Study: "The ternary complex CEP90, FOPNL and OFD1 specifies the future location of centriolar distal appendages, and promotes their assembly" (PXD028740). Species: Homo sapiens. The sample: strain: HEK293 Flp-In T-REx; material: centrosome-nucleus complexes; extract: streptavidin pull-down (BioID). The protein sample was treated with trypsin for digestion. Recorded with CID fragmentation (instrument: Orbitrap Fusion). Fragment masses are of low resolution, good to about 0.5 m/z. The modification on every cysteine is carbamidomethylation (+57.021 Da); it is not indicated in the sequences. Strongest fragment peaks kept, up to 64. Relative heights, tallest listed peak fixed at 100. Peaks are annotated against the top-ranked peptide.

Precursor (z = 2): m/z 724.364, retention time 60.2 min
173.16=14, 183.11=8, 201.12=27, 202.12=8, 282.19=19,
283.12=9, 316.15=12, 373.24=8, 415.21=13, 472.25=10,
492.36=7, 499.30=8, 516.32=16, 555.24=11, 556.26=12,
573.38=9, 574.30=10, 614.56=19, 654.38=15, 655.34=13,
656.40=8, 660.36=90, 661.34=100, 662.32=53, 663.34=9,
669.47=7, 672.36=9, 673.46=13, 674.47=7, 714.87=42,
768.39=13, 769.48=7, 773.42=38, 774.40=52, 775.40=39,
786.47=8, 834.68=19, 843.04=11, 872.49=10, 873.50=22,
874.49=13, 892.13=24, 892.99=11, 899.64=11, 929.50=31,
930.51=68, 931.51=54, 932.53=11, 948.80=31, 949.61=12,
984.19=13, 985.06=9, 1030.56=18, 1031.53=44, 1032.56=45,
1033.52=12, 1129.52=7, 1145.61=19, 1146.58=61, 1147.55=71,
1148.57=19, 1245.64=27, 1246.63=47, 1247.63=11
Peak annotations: 673.46 -> y6 | 786.47 -> y7 +L | 873.50 -> y8 +S | 930.51 -> y9 +G | 499.30 -> y5-H2O | 714.87 -> precursor-H2O 2+ | 874.49 -> y8 isotope
Hits: {"EQEMGSLRAELGK": 0.55, "AESVERLEEAASR as its M+1 isotope": 0.05, "something else": 0.40}
Another sequence also explains some of the peaks.
Observed mass: 1446.713 Da